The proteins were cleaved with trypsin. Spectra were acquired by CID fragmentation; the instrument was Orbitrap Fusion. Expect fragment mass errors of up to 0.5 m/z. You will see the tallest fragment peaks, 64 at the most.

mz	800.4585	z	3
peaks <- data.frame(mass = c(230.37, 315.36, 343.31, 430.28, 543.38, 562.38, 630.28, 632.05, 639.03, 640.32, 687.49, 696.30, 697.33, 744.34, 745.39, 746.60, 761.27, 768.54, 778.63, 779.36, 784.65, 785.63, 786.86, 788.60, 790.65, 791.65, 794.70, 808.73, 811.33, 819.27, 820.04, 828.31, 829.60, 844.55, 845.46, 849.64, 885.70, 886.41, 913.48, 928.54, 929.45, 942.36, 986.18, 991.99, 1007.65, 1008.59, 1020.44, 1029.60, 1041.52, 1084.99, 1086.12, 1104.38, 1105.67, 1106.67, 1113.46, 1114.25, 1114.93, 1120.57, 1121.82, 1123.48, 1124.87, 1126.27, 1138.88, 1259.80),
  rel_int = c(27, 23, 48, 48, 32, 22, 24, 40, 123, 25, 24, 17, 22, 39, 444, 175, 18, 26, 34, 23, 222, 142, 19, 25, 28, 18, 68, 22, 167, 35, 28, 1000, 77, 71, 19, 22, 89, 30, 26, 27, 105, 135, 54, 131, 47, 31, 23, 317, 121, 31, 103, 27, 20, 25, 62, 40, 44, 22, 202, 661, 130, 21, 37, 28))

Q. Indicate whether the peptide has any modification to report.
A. Yes, the peptide has a TMT 6/10/11-plex tag on the N-terminus.

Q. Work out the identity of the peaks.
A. y8 = 784.65, y11 = 1123.48, y11 2+ = 562.38, y12 2+ = 640.32, y14 2+ = 778.63, y15 2+ = 828.31, y17 2+ = 929.45, b1 = 343.31, b2 = 430.28, b3 = 543.38, b5 = 745.39, b6 = 844.55, b7 = 1007.65, b8 = 1120.57, b9 2+ = 639.03, b12 2+ = 808.73, b15 2+ = 942.36, b16 2+ = 991.99, b17 2+ = 1041.52, b19 2+ = 1113.46, b9-NH3 = 1259.80, a1 = 315.36, y16 2+ or b14 2+ = 885.70, y8 13C = 785.63, b6 13C = 845.46

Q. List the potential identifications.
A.
  [+229.1629]-LSISDVYLRPNQPGLVVSGR - very high, 99%

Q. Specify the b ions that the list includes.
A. b1, b2, b3, b5, b6, b7, b8, b9, b12, b15, b16, b17 and b19.

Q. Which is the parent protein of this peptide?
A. Eukaryotic peptide chain release factor GTP-binding subunit ERF3A (PAPYR_1343, A0ABQ8USP8), residues 454 to 473.

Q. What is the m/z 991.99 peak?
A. The ion observed at m/z 991.99 is b16 2+. It represents the first 16 residues (LSISDVYLRPNQPGLV), charge 2+.